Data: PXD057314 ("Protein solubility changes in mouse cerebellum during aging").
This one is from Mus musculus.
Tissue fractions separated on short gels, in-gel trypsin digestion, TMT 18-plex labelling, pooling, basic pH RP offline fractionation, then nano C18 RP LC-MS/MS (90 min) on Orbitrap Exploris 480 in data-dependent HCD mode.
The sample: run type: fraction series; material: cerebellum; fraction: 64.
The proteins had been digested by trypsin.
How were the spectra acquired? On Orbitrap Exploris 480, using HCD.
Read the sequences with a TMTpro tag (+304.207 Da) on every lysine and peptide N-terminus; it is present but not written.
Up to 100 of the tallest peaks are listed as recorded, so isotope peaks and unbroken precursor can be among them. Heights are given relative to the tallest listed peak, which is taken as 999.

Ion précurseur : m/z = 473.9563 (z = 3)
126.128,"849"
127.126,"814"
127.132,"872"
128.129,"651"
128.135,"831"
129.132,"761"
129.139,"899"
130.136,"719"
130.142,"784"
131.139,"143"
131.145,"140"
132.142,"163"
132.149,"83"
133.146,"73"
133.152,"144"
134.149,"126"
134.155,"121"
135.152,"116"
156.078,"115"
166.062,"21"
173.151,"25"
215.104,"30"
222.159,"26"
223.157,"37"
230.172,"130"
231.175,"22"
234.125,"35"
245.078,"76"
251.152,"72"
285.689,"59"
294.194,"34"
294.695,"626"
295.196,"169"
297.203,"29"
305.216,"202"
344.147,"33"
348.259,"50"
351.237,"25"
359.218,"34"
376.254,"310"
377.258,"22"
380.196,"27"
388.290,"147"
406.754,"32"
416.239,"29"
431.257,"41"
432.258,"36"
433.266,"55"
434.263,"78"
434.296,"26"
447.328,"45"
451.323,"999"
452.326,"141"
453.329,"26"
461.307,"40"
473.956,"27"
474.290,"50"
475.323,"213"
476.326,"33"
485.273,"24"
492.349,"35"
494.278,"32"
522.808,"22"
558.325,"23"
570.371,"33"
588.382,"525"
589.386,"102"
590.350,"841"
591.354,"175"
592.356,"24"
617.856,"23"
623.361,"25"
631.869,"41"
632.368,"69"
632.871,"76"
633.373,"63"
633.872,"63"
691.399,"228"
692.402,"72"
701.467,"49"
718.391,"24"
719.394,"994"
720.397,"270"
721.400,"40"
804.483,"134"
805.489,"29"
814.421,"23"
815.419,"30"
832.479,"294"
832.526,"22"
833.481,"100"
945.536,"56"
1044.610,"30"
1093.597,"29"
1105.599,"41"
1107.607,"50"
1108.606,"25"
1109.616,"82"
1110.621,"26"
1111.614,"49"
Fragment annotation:
451.323 y1+
588.382 y2+
294.695 y2++
701.467 y3+
351.237 y3++
945.536 y5+
1044.610 y6+
522.808 y6++
376.254 b1+
590.350 b3+
719.394 b4+
832.479 b5+
485.273 b6++
434.296 y1-NH3+
570.371 y2-H2O+
406.754 y4-H2O++
348.259 a1+
447.328 a2+
691.399 a4+
804.483 a5+
473.956 parent+++
215.104 int(VD)
223.157 int(LH-CO)
245.078 int(DE)
251.152 int(LH)
344.147 int(VDE)
380.196 int(ELH)
305.216 cleaved tag
126.128 reporter ion
127.126 reporter ion
127.132 reporter ion
128.129 reporter ion
128.135 reporter ion
129.132 reporter ion
129.139 reporter ion
130.136 reporter ion
130.142 reporter ion
131.139 reporter ion
131.145 reporter ion
132.142 reporter ion
132.149 reporter ion
133.146 reporter ion
133.152 reporter ion
134.149 reporter ion
134.155 reporter ion
135.152 reporter ion
295.196 y2++ 13C
377.258 b1+ 13C
452.326 y1+ 13C
453.329 y1+ 13C2
589.386 y2+ 13C
591.354 b3+ 13C
592.356 b3+ 13C2
692.402 a4+ 13C
720.397 b4+ 13C
721.400 b4+ 13C2
805.489 a5+ 13C
833.481 b5+ 13C
Proposed peptide: AVDELHK (0.99)
Elemental formula: C51[13C]14H108N12[15N]4O18 | Calculated mass: 1418.8379 Da | Precursor error: +6.5 ppm | Explained intensity: 88% | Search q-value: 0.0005 | Measured neutral mass: 1418.847 Da | Residues whose order the peaks leave open: none